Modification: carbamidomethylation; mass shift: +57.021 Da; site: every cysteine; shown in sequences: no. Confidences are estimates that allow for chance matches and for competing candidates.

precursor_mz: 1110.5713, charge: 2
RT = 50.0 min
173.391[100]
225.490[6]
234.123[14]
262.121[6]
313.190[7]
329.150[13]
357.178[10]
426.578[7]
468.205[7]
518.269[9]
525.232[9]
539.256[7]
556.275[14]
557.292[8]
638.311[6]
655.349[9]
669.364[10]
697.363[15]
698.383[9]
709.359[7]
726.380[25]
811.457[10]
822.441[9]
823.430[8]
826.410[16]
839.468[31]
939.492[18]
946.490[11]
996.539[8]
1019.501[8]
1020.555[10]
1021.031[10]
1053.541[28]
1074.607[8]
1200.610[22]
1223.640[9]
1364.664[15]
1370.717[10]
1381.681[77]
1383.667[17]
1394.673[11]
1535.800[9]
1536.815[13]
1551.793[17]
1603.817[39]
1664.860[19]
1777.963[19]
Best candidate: AIQQDLGIPISHYVELNFY
Assignment confidence: 0.99
Close rivals: nothing close
Formula: C104H154N24O30; Theoretical neutral mass: 2219.1263 Da; Intensity explained: 43%; Source protein: Putative transcriptional regulator YvhJ (yvhJ, A0A0D8FXJ1); Protein positions: 168-186; Peptide ends: one end was not made by the enzyme
Ions assigned: b3 = 313.190, y2 = 329.150, QDL internal = 357.178, b5-NH3 = 539.256, b5 = 556.275, b6 = 669.364, a7 = 698.383, b7-NH3 = 709.359, b7 = 726.380, b8-NH3 = 822.441, b8 = 839.468, b17(2+) = 946.490, y11-NH3 = 1364.664, y11 = 1381.681, b14 = 1535.800, b14 13C = 1536.815, y13 = 1551.793, b15 = 1664.860, b16 = 1777.963

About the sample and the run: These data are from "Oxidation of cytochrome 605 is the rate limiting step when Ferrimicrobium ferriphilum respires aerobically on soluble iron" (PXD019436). Material from Ferrimicrobium acidiphilum DSM 19497 was analysed. Sample conditions: run type: fraction series; strain: DSM 19497; material: cells; fraction: basic reverse phase fraction 02. Proteolytic enzyme: trypsin. Instrument and fragmentation method: Orbitrap Fusion, HCD.